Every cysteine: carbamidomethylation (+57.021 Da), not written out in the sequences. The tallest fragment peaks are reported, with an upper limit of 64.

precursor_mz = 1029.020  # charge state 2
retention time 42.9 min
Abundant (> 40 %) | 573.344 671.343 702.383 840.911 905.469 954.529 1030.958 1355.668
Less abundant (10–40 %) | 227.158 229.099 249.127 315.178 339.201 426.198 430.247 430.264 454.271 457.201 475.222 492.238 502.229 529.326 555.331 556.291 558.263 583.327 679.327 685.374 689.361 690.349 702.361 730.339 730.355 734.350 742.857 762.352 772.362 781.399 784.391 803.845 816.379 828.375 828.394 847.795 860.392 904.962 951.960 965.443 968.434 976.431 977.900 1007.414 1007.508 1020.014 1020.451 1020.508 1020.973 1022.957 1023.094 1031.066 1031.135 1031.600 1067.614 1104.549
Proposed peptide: FTKPVEPGQTIETHMWR
Confidence: 90%
Elemental formula: C93H141N25O26S; Calculated monoisotopic mass: 2056.0200 Da; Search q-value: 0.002; Observed mass: 2056.025 Da; Order not fixed by the main ion series: F1-T2, P4-V5, P7-E12, T13-H14, M15-R17
Matched peaks: b2 = 249.127, internal KPVE = 454.271, y3-NH3 = 475.222, y3 = 492.238, b5-H2O = 555.331, b5 = 573.344, b6 = 702.383, y5 = 730.339, y12-NH3^2+ = 734.350, y12^2+ = 742.857, y14^2+ = 840.911, y15^2+ = 904.962, y15^2+ M+1 = 905.469, parent-H2O^2+ = 1020.014, parent-NH3^2+ = 1020.508, y11 = 1355.668

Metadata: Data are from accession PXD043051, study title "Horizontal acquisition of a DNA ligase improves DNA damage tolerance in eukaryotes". Biological source: Adineta vaga. The peptides come from proteins digested with trypsin. What were the spectra measured on? timsTOF Pro.